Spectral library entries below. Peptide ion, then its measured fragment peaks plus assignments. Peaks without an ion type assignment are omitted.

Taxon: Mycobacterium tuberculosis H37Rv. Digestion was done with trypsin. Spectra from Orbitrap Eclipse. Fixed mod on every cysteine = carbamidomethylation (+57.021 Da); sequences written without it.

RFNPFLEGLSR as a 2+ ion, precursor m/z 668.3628
120.081 15 imm(F)
175.119 26 y1
245.126 15 y2-17
401.197 6 b3-17
418.220 6 b3
432.256 24 y4
659.357 24 precursor-18^2
659.851 100 precursor-17^2
662.336 6 b5
775.420 7 b6
887.448 6 b7-17
904.469 21 b7
918.501 17 y8
961.491 13 b8
1032.545 8 y9
1074.575 9 b9
1161.587 9 b10
1179.616 20 y10
Match probability: 0.99